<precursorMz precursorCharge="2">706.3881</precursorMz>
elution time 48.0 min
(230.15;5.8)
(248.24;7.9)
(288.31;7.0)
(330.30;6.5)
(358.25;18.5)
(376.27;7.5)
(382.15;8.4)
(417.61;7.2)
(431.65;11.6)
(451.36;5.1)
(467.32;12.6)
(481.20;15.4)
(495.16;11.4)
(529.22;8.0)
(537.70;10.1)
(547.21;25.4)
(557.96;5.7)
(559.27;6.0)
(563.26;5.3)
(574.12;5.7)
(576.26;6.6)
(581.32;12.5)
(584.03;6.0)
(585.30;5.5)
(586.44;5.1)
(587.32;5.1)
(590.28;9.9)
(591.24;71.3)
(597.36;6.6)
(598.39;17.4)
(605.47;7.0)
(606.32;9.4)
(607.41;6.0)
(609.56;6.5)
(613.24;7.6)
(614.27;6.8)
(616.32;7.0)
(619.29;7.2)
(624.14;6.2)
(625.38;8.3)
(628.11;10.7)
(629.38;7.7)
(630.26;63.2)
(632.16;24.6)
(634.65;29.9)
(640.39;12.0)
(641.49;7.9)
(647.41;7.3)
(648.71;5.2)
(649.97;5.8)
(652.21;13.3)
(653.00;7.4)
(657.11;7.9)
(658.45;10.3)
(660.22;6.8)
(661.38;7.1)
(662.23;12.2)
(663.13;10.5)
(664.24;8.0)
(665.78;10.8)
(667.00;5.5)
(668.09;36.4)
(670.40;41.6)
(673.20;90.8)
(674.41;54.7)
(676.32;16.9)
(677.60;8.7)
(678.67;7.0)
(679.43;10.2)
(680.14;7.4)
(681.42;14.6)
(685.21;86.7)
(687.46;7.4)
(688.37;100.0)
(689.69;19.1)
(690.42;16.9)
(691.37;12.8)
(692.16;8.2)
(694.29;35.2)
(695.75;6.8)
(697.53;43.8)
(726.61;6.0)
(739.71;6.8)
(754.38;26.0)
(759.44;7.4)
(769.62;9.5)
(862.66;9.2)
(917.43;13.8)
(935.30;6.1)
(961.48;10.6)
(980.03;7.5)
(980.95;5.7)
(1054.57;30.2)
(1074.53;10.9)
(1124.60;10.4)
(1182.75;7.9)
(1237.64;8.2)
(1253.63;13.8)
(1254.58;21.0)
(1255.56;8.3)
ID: [TMT6plex]-QHYGFVLYR - very strong, 99%
Modified residues: a TMT 6/10/11-plex tag on the N-terminus
Molecular formula: C65[13C]4H99N16[15N]O15
Calculated monoisotopic mass: 1410.7611 Da
Explained intensity: 16%
Bonds covered: 6 of 8
From protein: Beta-galactosidase (GLB1, P16278)
Protein's organism: Homo sapiens
Order not fixed by the main ion series: G4-V6
Peak assignments: 630.26 -> a3 | 1054.57 -> y8 | 754.38 -> y6 | 358.25 -> b1 | 917.43 -> y7 | 467.32 -> a2 | 640.39 -> b3-18 | 495.16 -> b2 | 1074.53 -> b7 | 961.48 -> b6 | 658.45 -> b3 | 1237.64 -> b8 | 330.30 -> a1 | 451.36 -> y3

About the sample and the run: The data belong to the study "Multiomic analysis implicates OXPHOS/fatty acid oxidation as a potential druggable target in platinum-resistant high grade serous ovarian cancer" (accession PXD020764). The sample was sourced from Homo sapiens. Conditions of this sample: material: cells; health: high grade serous ovarian cancer; extract: acetyl-lysine peptide enrichment (acetylome); multiplexed conditions: cell line pairs (platinum-sensitive and resistant), carboplatin 8 h, 24 h or vehicle, plus bridge channel. Proteins were cut into peptides with trypsin. For these measurements the instrument was Orbitrap Fusion and fragmentation was done by CID. Fragment masses are of low resolution, good to about 0.5 m/z.